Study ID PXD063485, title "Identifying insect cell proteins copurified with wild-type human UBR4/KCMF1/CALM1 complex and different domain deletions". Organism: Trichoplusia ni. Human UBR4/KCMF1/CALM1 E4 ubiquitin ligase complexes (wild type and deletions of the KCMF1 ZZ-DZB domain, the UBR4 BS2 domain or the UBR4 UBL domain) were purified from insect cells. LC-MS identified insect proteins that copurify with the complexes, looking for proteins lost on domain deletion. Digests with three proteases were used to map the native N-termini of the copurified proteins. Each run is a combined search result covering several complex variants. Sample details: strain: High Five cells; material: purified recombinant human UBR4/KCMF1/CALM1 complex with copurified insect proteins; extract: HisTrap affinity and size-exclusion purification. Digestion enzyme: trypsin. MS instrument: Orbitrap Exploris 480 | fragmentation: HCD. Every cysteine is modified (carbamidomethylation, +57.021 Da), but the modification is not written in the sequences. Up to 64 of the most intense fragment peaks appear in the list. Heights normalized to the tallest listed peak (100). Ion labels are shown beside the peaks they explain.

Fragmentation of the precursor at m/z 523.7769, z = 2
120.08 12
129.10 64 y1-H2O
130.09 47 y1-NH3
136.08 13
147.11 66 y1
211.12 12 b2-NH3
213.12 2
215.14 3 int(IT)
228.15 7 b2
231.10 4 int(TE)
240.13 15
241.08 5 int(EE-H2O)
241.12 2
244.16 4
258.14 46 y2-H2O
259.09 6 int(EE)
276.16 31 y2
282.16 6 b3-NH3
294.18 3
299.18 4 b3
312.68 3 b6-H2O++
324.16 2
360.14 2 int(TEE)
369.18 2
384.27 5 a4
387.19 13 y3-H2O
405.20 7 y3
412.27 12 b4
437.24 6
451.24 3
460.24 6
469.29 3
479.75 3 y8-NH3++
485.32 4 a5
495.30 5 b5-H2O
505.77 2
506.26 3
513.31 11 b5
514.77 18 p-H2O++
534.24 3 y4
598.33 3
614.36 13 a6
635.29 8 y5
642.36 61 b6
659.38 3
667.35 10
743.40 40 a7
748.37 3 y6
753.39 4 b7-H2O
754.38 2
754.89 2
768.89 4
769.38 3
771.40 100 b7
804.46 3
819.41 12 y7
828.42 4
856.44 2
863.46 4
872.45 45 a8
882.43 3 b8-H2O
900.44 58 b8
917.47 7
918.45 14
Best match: ARAITEEEK (firm)
Molecular formula: C43H75N13O17 | Calculated mass: 1045.5404 Da | Explained intensity: 84% | Bonds covered: 7 of 8 | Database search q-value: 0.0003 | Taxon: Trichoplusia ni | Observed mass: 1045.539 Da | Specificity: one end was not made by the enzyme | Residues the ladder does not order: A1-R2